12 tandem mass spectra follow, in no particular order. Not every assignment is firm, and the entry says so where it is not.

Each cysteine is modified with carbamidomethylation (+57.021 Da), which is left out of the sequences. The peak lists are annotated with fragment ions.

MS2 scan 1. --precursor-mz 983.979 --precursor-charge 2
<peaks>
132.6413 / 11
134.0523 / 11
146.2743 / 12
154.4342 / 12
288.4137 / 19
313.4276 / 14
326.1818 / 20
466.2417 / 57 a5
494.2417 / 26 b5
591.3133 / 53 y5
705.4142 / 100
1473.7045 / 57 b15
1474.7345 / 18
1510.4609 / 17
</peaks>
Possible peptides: {"IADGHPDAIADVNSPPYSK": "toss-up"}

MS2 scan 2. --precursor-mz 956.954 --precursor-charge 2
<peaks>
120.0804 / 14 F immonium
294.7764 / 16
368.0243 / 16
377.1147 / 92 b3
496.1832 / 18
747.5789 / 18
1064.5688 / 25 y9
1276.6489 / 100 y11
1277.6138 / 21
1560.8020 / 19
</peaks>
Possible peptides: {"CTDFIPDPETYLNSLK": "toss-up"}

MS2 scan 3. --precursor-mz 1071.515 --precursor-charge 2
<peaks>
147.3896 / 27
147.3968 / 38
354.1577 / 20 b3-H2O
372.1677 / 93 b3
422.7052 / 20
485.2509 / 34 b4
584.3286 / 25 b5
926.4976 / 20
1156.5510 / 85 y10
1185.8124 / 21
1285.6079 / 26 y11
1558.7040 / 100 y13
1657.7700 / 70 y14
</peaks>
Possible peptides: {"AYHLVCLEPELEETPEGR": "very likely"}
Monoisotopic mass: 2141.0099 Da
Explained intensity: 78%

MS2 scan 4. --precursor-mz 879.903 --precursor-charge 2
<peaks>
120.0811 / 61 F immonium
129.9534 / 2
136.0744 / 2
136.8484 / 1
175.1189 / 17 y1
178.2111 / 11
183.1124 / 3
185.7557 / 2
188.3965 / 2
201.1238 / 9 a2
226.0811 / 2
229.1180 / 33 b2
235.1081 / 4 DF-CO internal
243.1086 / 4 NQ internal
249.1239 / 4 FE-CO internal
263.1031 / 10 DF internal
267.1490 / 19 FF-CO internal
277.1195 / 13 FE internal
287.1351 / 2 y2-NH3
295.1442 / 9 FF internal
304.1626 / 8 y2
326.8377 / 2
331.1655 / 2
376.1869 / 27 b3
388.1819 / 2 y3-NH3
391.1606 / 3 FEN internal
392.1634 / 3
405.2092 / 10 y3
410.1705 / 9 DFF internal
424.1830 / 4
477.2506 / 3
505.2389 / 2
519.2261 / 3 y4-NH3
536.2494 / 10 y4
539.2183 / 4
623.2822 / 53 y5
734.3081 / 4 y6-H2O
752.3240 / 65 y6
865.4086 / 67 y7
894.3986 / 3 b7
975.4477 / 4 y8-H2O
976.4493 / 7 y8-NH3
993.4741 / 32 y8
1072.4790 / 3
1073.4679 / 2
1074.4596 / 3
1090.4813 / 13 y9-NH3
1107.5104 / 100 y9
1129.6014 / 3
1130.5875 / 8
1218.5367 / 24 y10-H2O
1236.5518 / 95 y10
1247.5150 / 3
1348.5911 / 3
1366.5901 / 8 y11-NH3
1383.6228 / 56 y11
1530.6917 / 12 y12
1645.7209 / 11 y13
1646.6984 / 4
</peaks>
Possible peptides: {"IDFFENQLESMTER": "near certain"}
Monoisotopic mass: 1757.7931 Da
Explained intensity: 92%

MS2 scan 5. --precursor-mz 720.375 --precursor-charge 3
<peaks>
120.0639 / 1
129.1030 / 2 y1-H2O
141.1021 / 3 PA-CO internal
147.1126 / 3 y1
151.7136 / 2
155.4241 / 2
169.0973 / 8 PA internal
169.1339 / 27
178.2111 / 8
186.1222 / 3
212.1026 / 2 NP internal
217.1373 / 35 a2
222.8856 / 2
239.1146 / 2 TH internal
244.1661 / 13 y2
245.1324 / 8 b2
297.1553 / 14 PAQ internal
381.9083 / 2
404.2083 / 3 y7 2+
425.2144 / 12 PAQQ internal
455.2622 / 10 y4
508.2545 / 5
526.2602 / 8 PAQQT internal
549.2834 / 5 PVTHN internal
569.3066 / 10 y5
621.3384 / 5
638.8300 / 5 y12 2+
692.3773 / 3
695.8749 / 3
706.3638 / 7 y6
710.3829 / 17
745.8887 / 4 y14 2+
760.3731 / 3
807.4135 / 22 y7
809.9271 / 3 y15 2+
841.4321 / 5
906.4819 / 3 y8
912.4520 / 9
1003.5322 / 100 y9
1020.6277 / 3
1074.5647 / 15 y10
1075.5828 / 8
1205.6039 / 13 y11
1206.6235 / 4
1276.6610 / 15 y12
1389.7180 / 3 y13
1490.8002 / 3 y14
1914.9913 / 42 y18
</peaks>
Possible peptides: {"IMPAQQTIAMAPVTHNPNPK": "near certain"}
Monoisotopic mass: 2158.1027 Da
Explained intensity: 77%

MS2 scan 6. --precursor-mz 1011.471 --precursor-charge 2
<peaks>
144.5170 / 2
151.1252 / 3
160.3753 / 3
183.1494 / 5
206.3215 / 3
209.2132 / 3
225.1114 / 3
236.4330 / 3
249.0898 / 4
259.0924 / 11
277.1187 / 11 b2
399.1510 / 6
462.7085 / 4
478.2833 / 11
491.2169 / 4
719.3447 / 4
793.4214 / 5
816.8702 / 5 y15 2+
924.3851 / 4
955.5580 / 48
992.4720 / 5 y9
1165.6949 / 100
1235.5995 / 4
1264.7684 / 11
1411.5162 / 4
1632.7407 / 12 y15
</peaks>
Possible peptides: {"FELPDADELFDTSNPSPK": "toss-up"}

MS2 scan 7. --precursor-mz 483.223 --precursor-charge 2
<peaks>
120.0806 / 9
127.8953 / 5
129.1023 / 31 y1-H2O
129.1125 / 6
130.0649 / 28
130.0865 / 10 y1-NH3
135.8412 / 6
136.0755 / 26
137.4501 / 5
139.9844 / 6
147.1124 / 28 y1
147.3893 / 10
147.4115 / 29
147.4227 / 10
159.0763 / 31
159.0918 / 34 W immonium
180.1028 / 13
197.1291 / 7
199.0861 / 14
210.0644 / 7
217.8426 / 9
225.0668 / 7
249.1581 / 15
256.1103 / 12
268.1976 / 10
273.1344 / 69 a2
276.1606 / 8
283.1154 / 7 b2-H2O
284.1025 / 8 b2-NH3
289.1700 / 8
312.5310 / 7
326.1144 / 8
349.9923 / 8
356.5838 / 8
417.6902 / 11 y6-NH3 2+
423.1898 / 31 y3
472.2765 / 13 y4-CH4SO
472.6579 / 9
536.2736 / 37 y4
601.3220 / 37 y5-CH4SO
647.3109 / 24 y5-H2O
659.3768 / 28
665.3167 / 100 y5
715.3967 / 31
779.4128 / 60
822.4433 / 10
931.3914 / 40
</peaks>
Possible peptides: {"NWELM(+15.99)EK": "very likely", "NWEIM(+15.99)EK": "long shot"}
Monoisotopic mass: 964.4324 Da
Explained intensity: 47%

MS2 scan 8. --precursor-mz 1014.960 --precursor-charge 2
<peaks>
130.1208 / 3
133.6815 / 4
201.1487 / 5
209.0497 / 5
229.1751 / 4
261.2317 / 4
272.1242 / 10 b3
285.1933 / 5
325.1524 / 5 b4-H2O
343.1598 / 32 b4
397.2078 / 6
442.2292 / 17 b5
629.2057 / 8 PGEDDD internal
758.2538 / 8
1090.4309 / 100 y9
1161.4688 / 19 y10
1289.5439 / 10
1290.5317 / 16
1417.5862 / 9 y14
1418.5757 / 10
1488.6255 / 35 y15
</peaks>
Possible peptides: {"EAAAVVAGAGAAPGEDDDEWK": "very likely"}
Monoisotopic mass: 2027.9072 Da
Explained intensity: 74%

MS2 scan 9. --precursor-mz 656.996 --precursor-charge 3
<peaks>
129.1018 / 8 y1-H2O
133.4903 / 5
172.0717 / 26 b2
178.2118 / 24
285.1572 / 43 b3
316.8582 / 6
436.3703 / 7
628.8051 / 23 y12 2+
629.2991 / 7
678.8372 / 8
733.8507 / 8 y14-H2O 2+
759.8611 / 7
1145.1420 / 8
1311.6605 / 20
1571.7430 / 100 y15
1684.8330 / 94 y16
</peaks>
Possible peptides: {"NGLISEVGQHSNNAEGSKK": "toss-up"}

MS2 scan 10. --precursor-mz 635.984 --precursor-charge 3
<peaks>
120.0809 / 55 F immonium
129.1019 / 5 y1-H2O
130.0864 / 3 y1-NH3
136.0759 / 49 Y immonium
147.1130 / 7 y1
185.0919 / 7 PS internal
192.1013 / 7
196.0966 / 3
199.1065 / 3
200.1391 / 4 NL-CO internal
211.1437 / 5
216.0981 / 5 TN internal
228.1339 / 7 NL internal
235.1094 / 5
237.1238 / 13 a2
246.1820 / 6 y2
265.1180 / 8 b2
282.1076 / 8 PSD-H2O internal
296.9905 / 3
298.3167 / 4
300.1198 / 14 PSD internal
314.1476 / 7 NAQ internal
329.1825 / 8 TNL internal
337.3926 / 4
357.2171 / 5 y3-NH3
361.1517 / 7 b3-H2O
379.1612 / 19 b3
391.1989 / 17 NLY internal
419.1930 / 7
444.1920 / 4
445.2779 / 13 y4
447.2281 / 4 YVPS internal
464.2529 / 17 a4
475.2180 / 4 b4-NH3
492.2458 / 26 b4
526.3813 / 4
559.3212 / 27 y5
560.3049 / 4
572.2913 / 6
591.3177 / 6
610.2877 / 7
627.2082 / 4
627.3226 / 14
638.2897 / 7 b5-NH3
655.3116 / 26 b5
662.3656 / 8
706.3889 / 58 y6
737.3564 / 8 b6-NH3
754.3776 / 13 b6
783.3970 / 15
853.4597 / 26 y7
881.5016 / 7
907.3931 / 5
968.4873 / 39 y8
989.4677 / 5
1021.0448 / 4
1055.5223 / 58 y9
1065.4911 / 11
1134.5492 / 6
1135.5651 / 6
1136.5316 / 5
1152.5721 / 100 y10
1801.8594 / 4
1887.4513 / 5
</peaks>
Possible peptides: {"YTNLYVPSDFFNAQVK": "near certain"}
Monoisotopic mass: 1904.9309 Da
Explained intensity: 80%

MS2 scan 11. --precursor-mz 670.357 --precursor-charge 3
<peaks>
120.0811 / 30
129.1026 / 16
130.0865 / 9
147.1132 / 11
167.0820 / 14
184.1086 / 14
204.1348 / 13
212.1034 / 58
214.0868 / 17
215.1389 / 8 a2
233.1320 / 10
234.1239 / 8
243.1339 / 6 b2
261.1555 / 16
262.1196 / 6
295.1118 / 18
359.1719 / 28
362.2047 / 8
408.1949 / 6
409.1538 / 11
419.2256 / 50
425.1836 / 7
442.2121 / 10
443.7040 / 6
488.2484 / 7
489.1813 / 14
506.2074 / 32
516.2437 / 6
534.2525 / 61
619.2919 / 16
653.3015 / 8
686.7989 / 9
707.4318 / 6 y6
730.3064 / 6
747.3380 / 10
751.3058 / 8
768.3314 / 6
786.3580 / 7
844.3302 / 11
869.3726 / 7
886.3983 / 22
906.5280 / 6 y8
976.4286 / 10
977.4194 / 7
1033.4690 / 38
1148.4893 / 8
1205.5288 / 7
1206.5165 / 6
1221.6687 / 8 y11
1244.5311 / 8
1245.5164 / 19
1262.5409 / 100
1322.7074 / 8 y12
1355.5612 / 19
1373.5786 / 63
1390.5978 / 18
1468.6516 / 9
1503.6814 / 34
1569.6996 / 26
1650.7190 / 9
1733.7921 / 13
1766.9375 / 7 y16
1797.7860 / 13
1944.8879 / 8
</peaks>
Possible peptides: {"LEETTLTSDLAQGYALKR": "very likely"}
Monoisotopic mass: 2008.0477 Da
Explained intensity: 5%

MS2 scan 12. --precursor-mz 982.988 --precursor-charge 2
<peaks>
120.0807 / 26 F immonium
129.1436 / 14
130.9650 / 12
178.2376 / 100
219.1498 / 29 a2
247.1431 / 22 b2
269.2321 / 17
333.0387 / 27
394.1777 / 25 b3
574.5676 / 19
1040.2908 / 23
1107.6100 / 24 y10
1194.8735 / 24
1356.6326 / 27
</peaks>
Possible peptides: {"FVM(+15.99)STEFSIDNLVAFTK": "toss-up"}

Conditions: The study's record names Spodoptera frugiperda and Trichoplusia ni. Proteolysis was carried out with trypsin. These are deconvoluted peaks, so an ion of higher charge, the precursor included, can appear at its 1+ m/z.